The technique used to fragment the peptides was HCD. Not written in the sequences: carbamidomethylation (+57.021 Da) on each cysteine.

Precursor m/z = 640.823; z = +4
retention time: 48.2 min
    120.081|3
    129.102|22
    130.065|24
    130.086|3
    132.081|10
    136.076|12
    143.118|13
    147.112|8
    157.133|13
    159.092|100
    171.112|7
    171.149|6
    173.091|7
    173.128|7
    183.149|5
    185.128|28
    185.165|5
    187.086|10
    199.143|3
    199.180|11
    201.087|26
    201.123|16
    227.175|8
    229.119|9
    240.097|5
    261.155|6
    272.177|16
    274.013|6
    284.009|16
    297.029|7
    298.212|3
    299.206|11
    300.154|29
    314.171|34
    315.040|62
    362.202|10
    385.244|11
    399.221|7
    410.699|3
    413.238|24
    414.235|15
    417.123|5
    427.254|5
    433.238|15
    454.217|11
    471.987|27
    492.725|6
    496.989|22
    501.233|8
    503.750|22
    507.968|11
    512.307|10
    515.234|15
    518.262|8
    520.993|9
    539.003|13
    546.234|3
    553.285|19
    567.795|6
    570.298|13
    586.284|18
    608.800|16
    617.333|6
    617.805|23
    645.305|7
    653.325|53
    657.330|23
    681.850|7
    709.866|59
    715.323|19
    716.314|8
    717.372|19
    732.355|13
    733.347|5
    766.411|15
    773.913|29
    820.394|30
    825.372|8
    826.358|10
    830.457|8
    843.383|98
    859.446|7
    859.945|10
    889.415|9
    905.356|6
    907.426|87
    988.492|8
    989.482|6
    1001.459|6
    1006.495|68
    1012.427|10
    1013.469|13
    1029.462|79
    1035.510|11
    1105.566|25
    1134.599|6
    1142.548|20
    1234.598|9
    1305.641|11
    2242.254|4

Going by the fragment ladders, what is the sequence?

The precursor ion (m/z 640.823, charge 4+) has a neutral mass of 2559.263 Da.

y-ion ladder, read starting at the C-terminus, from H2O plus a proton (19.018):
y1 147.112: +128.094 = K
y2 261.155: +114.043 = N
y3 362.202: +101.047 = T
y4 433.238: +71.036 = A
y5 570.298: +137.060 = H
y6 657.330: +87.032 = S
y7 820.394: +163.064 = Y
y8 907.426: +87.032 = S
y9 1006.495: +99.069 = V
y10 1105.566: +99.071 = V
y11 1234.598: +129.032 = E
y12 1305.641: +71.043 = A
From the last y ion up to MH+: 1254.63 = a gap, not read here

The b series is read from the N-terminus and starts from a proton (1.007):
b 299.206: +298.199 = a gap, not read here
b 414.235: +115.029 = D
b 586.284: +172.049 = a gap that could be D + G
b 715.323: +129.039 = E
b 843.383: +128.060 = Q
b 1029.462: +186.079 = W
b 1142.548: +113.086 = L/I

The complement of y 1305.641 lies 113.09 from b 1142.548: L/I

These singly charged ions give only part of the sequence: <gap 298.199>D<gap 172.049>EQWLLAEVVSYSHATNK. L stands for leucine or isoleucine, which have the same mass.

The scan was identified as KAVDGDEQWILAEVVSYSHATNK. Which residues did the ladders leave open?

KAV weighs 298.200, for the gap of 298.199.
GD weighs 172.048, for the gap of 172.049.
The peptide's calculated mass is 2559.261 Da.

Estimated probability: 0.99
Fragment matches: 147.112 is y1, 261.155 is y2, 362.202 is y3, 433.238 is y4, 570.298 is y5, 657.330 is y6, 820.394 is y7, 410.699 is y7 2+, 907.426 is y8, 454.217 is y8 2+, 1006.495 is y9, 503.750 is y9 2+, 1105.566 is y10, 553.285 is y10 2+, 1234.598 is y11, 617.805 is y11 2+, 1305.641 is y12, 653.325 is y12 2+, 709.866 is y13 2+, 766.411 is y14 2+, 859.446 is y15 2+, 299.206 is b3, 414.235 is b4, 586.284 is b6, 715.323 is b7, 843.383 is b8, 1029.462 is b9, 515.234 is b9 2+, 1142.548 is b10, 129.102 is y1-H2O, 130.086 is y1-NH3, 173.091 is y3-NH3 2+, 889.415 is y8-H2O, 988.492 is y9-H2O, 608.800 is y11-H2O 2+, 825.372 is b8-H2O, 826.358 is b8-NH3, 1012.427 is b9-NH3, 143.118 is int AV-CO, 157.133 is int LA-CO, 171.112 is int AV, 171.149 is int VV-CO, 185.128 is int LA, 199.143 is int VV, 199.180 is int IL-CO, 201.087 is int AE, 201.123 is int EV-CO, 227.175 is int IL, 229.119 is int EV, 298.212 is int ILA, 300.154 is int AEV, 314.171 is int LAE, 399.221 is int AEVV, 413.238 is int LAEV, 417.123 is int DGDE, 427.254 is int ILAE, 136.076 is imm(Y), 159.092 is imm(W), 859.945 is y15 2+ isotope